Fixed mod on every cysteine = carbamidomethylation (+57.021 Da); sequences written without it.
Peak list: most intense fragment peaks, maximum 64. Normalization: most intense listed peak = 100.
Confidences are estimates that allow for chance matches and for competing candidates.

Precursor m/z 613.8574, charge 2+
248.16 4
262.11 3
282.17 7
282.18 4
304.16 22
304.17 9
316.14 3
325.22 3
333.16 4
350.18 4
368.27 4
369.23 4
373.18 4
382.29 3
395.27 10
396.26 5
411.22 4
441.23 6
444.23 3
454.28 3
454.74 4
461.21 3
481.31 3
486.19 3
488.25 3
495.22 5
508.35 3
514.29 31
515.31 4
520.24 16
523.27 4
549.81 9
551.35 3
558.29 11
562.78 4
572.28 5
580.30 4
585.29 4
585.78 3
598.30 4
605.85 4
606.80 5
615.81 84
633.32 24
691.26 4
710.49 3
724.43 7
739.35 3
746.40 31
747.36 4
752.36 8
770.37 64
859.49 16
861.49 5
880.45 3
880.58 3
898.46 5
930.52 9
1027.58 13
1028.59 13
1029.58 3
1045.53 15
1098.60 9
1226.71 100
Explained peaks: 304.16 [y2 +ER]; 520.24 [y4 +TD]; 633.32 [y5 +L]; 746.40 [y6 +I]; 859.49 [y7 +I]; 930.52 [y8 +A]; 1027.58 [y9 +P]; 514.29 [y9++]; 1098.60 [y10 +A]; 549.81 [y10++]; 481.31 [b5]; 1226.71 [prec]; 282.18 [int. PAI]; 395.27 [int. PAII]; 508.35 [int. PAIIL]; 1028.59 [y9 isotope]
Best candidate: KAPAIILTDER, 99%
Precursor mass error: -2.3 ppm
Explained intensity: 46%
Measured neutral mass: 1225.700 Da

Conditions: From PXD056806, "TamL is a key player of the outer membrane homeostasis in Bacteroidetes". The biological material was derived from Flavobacterium johnsoniae. For digestion, trypsin was used. The peptides were measured on timsTOF Pro.